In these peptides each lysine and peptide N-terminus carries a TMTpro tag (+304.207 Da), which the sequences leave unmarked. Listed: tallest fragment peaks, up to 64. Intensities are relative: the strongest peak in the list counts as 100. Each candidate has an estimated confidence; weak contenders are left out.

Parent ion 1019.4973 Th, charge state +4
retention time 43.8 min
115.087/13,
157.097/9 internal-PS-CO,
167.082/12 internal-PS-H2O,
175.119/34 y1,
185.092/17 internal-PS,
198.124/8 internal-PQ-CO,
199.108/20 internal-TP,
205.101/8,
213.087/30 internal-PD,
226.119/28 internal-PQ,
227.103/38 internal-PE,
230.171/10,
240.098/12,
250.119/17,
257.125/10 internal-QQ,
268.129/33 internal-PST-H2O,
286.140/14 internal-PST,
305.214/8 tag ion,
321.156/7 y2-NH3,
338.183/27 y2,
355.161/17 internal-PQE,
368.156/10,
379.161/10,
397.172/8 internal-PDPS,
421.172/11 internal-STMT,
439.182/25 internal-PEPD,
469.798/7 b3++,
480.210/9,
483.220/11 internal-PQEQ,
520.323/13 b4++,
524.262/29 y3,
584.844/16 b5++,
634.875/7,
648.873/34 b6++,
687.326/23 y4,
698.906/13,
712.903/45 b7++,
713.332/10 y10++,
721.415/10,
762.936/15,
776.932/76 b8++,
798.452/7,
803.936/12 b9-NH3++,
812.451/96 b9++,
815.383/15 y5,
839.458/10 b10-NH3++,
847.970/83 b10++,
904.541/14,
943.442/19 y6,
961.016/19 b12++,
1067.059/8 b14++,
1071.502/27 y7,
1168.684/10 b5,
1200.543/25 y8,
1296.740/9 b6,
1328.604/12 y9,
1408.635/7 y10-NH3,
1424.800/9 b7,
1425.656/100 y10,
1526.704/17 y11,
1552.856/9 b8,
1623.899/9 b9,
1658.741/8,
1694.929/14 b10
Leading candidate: NKSTEQQQAAPEPDPSTMTPQEQQQYWYR (99%)
Mods: only the fixed ones; Calculated monoisotopic mass: 4073.9675 Da; Precursor error: -1.8 ppm; Backbone bonds with an ion: 21 of 28; Organism: Homo sapiens; Observed mass: 4073.960 Da; Order not shown by the fragments: N1-S3, P11-E12, P13-D14, P15-M18

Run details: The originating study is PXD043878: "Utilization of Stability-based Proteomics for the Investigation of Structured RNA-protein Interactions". The sample is from Homo sapiens. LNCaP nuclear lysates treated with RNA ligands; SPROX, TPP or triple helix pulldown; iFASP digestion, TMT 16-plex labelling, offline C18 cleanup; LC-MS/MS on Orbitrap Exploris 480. The sample: strain: LNCaP; material: nuclear lysate. Proteolysis was carried out with trypsin. MS/MS on Orbitrap Exploris 480, fragmentation by HCD.